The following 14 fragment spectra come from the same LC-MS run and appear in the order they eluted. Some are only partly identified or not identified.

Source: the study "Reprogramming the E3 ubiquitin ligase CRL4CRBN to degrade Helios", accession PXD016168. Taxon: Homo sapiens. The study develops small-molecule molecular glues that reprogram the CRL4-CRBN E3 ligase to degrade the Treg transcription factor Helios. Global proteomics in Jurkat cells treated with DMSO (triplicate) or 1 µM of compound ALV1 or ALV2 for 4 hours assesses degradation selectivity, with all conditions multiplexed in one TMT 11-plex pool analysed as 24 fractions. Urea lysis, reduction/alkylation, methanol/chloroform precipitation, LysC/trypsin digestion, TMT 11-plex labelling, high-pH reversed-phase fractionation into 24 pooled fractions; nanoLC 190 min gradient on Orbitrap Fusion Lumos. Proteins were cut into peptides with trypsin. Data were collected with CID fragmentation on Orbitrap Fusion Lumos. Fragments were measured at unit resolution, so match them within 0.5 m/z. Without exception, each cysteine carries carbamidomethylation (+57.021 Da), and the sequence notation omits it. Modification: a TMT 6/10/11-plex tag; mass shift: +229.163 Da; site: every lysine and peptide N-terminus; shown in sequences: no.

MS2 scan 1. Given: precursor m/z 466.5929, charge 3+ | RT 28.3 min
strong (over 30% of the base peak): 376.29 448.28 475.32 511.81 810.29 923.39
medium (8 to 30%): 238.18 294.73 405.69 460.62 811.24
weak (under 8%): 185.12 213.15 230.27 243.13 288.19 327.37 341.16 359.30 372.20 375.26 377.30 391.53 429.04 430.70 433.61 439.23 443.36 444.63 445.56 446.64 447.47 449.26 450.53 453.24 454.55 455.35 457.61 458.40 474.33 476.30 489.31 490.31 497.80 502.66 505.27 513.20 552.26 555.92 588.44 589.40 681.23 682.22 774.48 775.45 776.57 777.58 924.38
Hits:
  FLVQLDDYR 60%
  another sequence or form 40%
Fragment matches: y6(2+) = 405.69 | p-H2O(3+) = 460.62 | y3 = 453.24 | y5 = 681.23 | b4(2+) = 359.30 | y5 M+1 = 682.22

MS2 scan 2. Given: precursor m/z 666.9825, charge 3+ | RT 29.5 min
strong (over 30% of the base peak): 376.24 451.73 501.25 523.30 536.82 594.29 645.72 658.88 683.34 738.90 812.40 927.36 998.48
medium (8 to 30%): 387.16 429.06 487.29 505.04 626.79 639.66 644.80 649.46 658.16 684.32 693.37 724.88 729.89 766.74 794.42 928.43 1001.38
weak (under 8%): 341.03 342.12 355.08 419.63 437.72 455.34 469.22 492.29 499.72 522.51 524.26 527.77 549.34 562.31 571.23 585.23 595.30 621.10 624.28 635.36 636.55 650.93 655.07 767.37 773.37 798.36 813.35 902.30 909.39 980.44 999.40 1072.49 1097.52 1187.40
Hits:
  M[+15.9949]GHSDEVADECFK 99%
Fragment matches: b9(2+) = 594.29 | b8(2+) = 536.82 | b7(2+) = 501.25 | y2 = 523.30 | y3 = 683.34 | b11(2+) = 738.90 | b6(2+) = 451.73 | y4 = 812.40 | y5 = 927.36 | y1 = 376.24 | b10(2+) = 658.88 | y6 = 998.48 | b5(2+) = 387.16 | y3 M+1 = 684.32 | b7 = 1001.38 | b11-H2O(2+) = 729.89 | b4 = 658.16 | y4-H2O = 794.42 | y5 M+1 = 928.43 | b8 = 1072.49 | y3(2+) = 342.12 | y2 M+1 = 524.26 | y6 M+1 = 999.40 | y4 M+1 = 813.35 | b3 = 571.23 | y5-H2O = 909.39 | y6(2+) = 499.72 | b9 = 1187.40 | y6-H2O = 980.44 | b9-H2O(2+) = 585.23 | b5 = 773.37 | b6 = 902.30 | y7(2+) = 549.34 | y7 = 1097.52

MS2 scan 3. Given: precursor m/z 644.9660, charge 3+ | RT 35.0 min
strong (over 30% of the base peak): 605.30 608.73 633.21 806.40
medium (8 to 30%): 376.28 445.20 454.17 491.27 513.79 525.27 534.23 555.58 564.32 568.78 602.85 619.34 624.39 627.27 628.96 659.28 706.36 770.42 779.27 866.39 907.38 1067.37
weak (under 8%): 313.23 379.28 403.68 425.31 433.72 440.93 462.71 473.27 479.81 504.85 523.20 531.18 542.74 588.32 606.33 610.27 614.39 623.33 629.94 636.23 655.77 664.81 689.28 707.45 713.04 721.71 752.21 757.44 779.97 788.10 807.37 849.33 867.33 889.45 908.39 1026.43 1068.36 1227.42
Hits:
  DADGAFTCCTNDK 99%
Fragment matches: b6 = 806.40 | y3 = 605.30 | b7(2+) = 454.17 | y7(2+) = 564.32 | y1 = 376.28 | b8-H2O(2+) = 525.27 | y6(2+) = 513.79 | y2 = 491.27 | b7 = 907.38 | b5 = 659.28 | y4 = 706.36 | y5 = 866.39 | b8 = 1067.37 | b12(2+) = 779.27 | b7-H2O(2+) = 445.20 | b12-H2O(2+) = 770.42 | y8-H2O(2+) = 628.96 | b8(2+) = 534.23 | y5(2+) = 433.72 | y6 = 1026.43 | b6 M+1 = 807.37 | b6(2+) = 403.68 | b9(2+) = 614.39 | b7 M+1 = 908.39 | y4 M+1 = 707.45 | y5-NH3 = 849.33 | y3 M+1 = 606.33 | b9 = 1227.42 | b3 = 531.18 | b8 M+1 = 1068.36 | b10-H2O(2+) = 655.77 | y2-H2O = 473.27 | y5 M+1 = 867.33

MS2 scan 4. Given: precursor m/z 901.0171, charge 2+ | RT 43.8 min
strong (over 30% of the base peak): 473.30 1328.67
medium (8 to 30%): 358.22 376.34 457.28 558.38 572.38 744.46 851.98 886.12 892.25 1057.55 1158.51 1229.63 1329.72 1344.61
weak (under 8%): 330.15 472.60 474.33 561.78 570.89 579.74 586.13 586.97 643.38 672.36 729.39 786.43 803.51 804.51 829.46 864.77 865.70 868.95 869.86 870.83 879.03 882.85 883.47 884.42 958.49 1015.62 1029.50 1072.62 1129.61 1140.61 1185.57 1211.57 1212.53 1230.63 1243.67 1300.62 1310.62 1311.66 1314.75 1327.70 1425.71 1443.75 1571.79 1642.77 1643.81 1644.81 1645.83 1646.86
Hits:
  QVTNGGDGVTAVPK 99%
Fragment matches: y2 = 473.30 | b12 = 1328.67 | b11 = 1229.63 | p-H2O(2+) = 892.25 | b9 = 1057.55 | b2 = 457.28 | y5 = 744.46 | y3 = 572.38 | b1 = 358.22 | y1 = 376.34 | b3 = 558.38 | y12 = 1344.61 | b10 = 1158.51 | b12 M+1 = 1329.72 | b11-H2O = 1211.57 | b4 = 672.36 | y13 = 1443.75 | b7-NH3 = 884.42 | b6 = 786.43 | b5 = 729.39 | y10 = 1129.61 | y4 = 643.38 | b8 = 958.49 | y12-NH3 = 1327.70 | y2 M+1 = 474.33 | y11 = 1243.67 | b12-NH3 = 1311.66 | a12 = 1300.62 | b12-H2O = 1310.62 | a9 = 1029.50 | b13 = 1425.71 | b10-H2O = 1140.61 | a1 = 330.15 | y8 = 1015.62 | y9 = 1072.62 | b11 M+1 = 1230.63

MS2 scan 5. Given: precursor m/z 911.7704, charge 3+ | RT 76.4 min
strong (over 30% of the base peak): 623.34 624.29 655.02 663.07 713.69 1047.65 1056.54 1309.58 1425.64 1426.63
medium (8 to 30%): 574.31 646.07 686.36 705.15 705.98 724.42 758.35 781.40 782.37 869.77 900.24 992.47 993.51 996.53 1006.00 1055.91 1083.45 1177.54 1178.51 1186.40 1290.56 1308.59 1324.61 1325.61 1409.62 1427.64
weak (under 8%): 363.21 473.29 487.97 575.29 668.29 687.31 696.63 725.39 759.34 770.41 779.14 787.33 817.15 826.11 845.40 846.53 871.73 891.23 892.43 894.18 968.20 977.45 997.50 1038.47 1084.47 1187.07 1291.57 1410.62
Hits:
  QDTPSSFGQFTPQSSQGTPYTSR 99%
Fragment matches: y5 = 623.34 | y12(2+) = 655.02 | b11(2+) = 713.69 | b11 = 1425.64 | b10(2+) = 663.07 | y5 M+1 = 624.29 | y12 = 1308.59 | y7 = 781.40 | b9 = 1177.54 | b10 = 1324.61 | b10 M+1 = 1325.61 | b3 = 574.31 | b20(2+) = 1186.40 | b14(2+) = 869.77 | b9 M+1 = 1178.51 | b18(2+) = 1055.91 | y7 M+1 = 782.37 | y10 = 1083.45 | b7 = 992.47 | y6 = 724.42 | y13 = 1409.62 | y9 = 996.53 | y12-H2O = 1290.56 | b5 = 758.35 | y14(2+) = 779.14 | y8-NH3 = 892.43 | y3 = 363.21 | y13 M+1 = 1410.62 | y10 M+1 = 1084.47 | b6 = 845.40 | b3 M+1 = 575.29 | y9 M+1 = 997.50 | b2 = 473.29 | b5 M+1 = 759.34 | b13(2+) = 826.11 | y6 M+1 = 725.39

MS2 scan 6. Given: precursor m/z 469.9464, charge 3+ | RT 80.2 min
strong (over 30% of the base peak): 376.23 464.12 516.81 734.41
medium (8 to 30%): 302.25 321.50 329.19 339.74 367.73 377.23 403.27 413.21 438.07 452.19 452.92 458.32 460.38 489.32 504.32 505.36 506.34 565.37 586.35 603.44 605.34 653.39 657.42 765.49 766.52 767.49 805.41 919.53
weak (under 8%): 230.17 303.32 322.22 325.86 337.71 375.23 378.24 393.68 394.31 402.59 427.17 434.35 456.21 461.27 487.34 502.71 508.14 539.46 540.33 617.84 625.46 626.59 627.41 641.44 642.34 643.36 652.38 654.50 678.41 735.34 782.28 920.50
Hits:
  EVFEANLK 98%
Fragment matches: y1 = 376.23 | b7(2+) = 516.81 | b4 = 734.41 | p-H2O(3+) = 464.12 | b5(2+) = 403.27 | b6(2+) = 460.38 | b2 = 458.32 | y2 = 489.32 | b4(2+) = 367.73 | b6 = 919.53 | y1 M+1 = 377.23 | y3 = 603.44 | b5 = 805.41 | y4-NH3 = 657.42 | y3(2+) = 302.25 | b3 = 605.34 | y4(2+) = 337.71 | b4 M+1 = 735.34 | b6 M+1 = 920.50

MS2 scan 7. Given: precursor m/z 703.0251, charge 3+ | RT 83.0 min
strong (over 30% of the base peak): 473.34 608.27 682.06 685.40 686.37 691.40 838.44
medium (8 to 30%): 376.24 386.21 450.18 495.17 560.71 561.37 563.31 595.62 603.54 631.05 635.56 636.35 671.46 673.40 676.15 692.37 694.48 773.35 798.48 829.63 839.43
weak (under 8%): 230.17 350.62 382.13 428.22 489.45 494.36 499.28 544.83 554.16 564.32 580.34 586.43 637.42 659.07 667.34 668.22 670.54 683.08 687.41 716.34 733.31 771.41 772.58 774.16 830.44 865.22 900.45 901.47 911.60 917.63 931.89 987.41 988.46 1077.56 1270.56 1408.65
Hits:
  SFVQFPNASEAHLAM[+15.9949]GR 99%
Fragment matches: y13(3+) = 473.34 | b4 = 691.40 | b5 = 838.44 | y12(2+) = 635.56 | b4-H2O = 673.40 | y5 or b3 = 563.31 | b13(2+) = 829.63 | y14(2+) or b12(2+) = 773.35 | b4 M+1 = 692.37 | y4 = 450.18 | y7(2+) = 386.21 | b8(2+) = 560.71 | y7 = 771.41 | y8 = 900.45 | y9 = 987.41 | b14(2+) = 865.22 | y6(2+) = 350.62 | y9 M+1 = 988.46 | y9(2+) = 494.36

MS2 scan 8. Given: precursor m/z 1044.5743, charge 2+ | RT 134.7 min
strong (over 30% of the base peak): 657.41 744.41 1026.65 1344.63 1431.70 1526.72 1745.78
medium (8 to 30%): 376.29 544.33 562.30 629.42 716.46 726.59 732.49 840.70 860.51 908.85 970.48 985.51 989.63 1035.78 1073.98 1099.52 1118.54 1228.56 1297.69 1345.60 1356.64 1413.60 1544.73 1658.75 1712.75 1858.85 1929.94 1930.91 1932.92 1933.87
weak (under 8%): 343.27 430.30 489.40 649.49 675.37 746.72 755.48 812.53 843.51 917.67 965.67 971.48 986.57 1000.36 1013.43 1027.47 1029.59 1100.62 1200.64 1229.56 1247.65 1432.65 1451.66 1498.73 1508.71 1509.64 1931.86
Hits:
  ISNLSPEEEQGLWK 99%
Fragment matches: y9 = 1344.63 | y10 = 1431.70 | b5 = 744.41 | b12 = 1526.72 | y13 = 1745.78 | b4 = 657.41 | y2 = 562.30 | b3 or y2-H2O = 544.33 | b13 = 1712.75 | y6 = 989.63 | y4 = 732.49 | b9 = 1228.56 | y1 = 376.29 | p-H2O(2+) = 1035.78 | b8 = 1099.52 | y7 = 1118.54 | y5 = 860.51 | b11 = 1413.60 | b10 = 1356.64 | a4 = 629.42 | y11 = 1544.73 | b7 = 970.48 | y9 M+1 = 1345.60 | y10(2+) or a5 = 716.46 | y12 = 1658.75 | y5-NH3 = 843.51 | b1 = 343.27 | b12-NH3 = 1509.64 | b2 = 430.30 | y8 = 1247.65 | a9 = 1200.64 | b12-H2O = 1508.71 | y10 M+1 = 1432.65 | y3 = 675.37 | a12 = 1498.73

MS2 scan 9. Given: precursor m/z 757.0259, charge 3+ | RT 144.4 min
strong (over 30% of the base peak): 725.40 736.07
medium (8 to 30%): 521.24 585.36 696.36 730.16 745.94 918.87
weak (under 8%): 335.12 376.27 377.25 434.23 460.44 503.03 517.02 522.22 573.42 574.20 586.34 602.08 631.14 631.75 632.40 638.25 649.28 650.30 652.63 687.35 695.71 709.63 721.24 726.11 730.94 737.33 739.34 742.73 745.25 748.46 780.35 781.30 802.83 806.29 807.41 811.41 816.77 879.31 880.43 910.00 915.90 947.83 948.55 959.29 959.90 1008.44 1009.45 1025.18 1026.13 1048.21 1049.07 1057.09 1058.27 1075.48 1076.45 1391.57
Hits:
  ELISCDQWEVMQSVCR 90%
Fragment matches: b10-H2O(2+) = 736.07 | y4 = 521.24 | b3 = 585.36 | b13(2+) = 918.87 | y5 = 649.28 | y6 = 780.35 | b7 = 1075.48 | y7 = 879.31 | b7 M+1 = 1076.45 | y2 = 335.12 | y6 M+1 = 781.30 | b3 M+1 = 586.34 | y4 M+1 = 522.22 | y3 = 434.23 | y8 = 1008.44 | y5 M+1 = 650.30 | y8 M+1 = 1009.45

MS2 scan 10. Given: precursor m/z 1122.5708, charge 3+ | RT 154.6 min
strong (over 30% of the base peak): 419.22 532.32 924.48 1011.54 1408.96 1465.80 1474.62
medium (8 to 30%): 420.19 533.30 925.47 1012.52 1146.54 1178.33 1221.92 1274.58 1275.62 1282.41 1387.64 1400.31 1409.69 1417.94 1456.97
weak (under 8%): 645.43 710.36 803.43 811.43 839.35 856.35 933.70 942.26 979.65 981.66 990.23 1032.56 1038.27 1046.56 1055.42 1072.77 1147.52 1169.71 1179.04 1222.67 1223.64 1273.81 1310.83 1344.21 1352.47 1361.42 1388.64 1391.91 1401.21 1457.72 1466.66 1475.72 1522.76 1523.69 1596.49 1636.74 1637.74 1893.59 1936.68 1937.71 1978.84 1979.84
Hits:
  PGPTQTLSPNGENNNDIIQDNNGTIIPFR 98%
Fragment matches: b26(2+) = 1474.62 | b25-H2O(2+) = 1408.96 | b7 = 924.48 | y3 = 419.22 | b8 = 1011.54 | y4 = 532.32 | y21(2+) = 1178.33 | y22(2+) = 1221.92 | b7 M+1 = 925.47 | b8 M+1 = 1012.52 | y11 = 1274.58 | b25(2+) = 1417.94 | y11 M+1 = 1275.62 | b22(2+) = 1282.41 | y12 = 1387.64 | y3 M+1 = 420.19 | y10 = 1146.54 | y4 M+1 = 533.30 | b10 = 1222.67 | y12 M+1 = 1388.64 | b23(2+) = 1310.83 | b17 = 1978.84 | y10 M+1 = 1147.52 | b17 M+1 = 1979.84 | b13 = 1522.76 | b5 = 710.36 | y7 = 803.43 | b10 M+1 = 1223.64 | b18(2+) = 1046.56 | b6 = 811.43 | b13 M+1 = 1523.69 | y5 = 645.43 | y19(2+) = 1072.77 | b14 M+1 = 1637.74 | b14 = 1636.74 | b28(2+) = 1596.49 | y17(2+) = 979.65

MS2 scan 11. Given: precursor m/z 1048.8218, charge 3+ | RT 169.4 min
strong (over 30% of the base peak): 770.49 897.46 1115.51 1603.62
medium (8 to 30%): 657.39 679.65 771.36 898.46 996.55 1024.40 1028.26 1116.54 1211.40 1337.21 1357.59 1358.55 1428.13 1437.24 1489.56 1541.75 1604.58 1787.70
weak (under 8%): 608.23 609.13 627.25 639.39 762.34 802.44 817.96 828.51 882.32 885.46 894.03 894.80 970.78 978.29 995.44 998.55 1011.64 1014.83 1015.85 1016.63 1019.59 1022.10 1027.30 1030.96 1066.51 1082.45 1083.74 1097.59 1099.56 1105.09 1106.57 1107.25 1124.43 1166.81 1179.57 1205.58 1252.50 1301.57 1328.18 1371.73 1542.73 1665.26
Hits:
  ECTM[+15.9949]DLSEFMNPSPYTVPQEASLPR 90%
Fragment matches: y8 = 897.46 | b17-H2O(2+) = 1115.51 | b11 = 1603.62 | b10 = 1489.56 | b23-H2O(2+) = 1428.13 | b8 = 1211.40 | b13 = 1787.70 | y8 M+1 = 898.46 | y14 = 1541.75 | b15(2+) = 1024.40 | y12 = 1357.59 | b23(2+) = 1437.24 | b21(2+) = 1337.21 | y12(2+) = 679.65 | b11 M+1 = 1604.58 | y9 = 996.55 | b17(2+) = 1124.43 | b6 = 995.44 | y15(2+) = 828.51 | y10 = 1097.59 | y16(2+) = 894.03 | y14-H2O(2+) = 762.34 | b20(2+) = 1301.57 | b7 = 1082.45 | b21-H2O(2+) = 1328.18 | y14 M+1 = 1542.73 | b5 = 882.32 | b22-H2O(2+) = 1371.73

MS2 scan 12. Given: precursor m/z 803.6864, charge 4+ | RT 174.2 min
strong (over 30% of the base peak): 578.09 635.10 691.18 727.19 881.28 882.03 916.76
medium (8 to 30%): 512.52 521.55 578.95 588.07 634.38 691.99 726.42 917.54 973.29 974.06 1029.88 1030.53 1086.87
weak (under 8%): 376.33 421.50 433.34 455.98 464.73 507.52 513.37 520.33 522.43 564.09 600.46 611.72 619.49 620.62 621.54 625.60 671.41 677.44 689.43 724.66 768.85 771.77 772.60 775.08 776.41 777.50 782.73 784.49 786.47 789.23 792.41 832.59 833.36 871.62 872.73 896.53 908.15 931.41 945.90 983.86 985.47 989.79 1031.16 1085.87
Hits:
  IGCHGSSLLILAPSEAEYVNSLASHK 99%
Fragment matches: y14(2+) = 881.28 | b11(2+) = 691.18 | b9(2+) = 578.09 | y15(2+) = 916.76 | y16(2+) = 973.29 | b10(2+) = 634.38 | b12(2+) or a5 = 726.42 | y17(2+) = 1029.88 | b8(2+) = 521.55 | y14(3+) = 588.07 | y1 = 376.33 | b7(2+) = 464.73 | y6 = 871.62

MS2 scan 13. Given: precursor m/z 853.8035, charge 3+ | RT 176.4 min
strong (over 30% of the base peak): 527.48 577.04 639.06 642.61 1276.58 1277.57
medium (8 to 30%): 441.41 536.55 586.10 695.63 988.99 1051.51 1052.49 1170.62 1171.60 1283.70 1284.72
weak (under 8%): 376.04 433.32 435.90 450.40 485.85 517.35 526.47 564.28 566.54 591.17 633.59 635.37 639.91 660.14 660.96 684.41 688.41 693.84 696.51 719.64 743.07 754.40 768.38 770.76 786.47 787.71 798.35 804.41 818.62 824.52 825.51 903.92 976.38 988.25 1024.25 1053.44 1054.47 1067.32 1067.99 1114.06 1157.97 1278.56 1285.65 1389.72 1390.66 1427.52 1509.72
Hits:
  EAPATSIATVLPQPMTSAMGK 90%
Fragment matches: b10-H2O(2+) = 577.04 | y10(2+) = 639.06 | y10 = 1276.58 | b11(2+) = 642.61 | y11(2+) = 695.63 | b10(2+) = 586.10 | b11 = 1283.70 | b10 = 1170.62 | y8 = 1051.51 | b10 M+1 = 1171.60 | b7-H2O(2+) = 441.41 | b9(2+) = 536.55 | y8 M+1 = 1052.49 | y11 = 1389.72 | b6-H2O = 768.38 | y3 = 564.28 | y2 = 433.32 | y4 = 635.37

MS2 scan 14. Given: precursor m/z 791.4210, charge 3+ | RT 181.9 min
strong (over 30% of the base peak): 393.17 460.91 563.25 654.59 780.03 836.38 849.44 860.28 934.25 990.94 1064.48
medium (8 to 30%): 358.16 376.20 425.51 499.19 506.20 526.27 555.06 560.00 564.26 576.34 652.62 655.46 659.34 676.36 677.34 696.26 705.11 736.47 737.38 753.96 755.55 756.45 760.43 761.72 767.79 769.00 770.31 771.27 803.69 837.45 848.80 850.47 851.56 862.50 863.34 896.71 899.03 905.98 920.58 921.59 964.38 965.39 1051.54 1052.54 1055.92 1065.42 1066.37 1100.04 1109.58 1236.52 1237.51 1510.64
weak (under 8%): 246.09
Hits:
  QPPLALAMGQATQCLGLM[+15.9949]AR 99%
Fragment matches: b11(2+) = 654.59 | y5 = 563.25 | b7(2+) = 460.91 | b16(2+) = 934.25 | b17(2+) = 990.94 | b18(2+) = 1064.48 | y3 = 393.17 | y7 = 836.38 | b1 = 358.16 | y9 = 1065.42 | y5 M+1 = 564.26 | b12(2+) = 705.11 | y4 = 506.20 | y6 = 676.36 | b14(2+) = 848.80 | b7 = 920.58 | b8 = 1051.54 | b15(2+) = 905.98 | b5 = 736.47 | y7 M+1 = 837.45 | b7 M+1 = 921.59 | b8 M+1 = 1052.54 | y8 = 964.38 | y9 M+1 = 1066.37 | b19(2+) = 1100.04 | y6-NH3 = 659.34 | y6 M+1 = 677.34 | y8 M+1 = 965.39 | b10 = 1236.52 | y2 = 246.09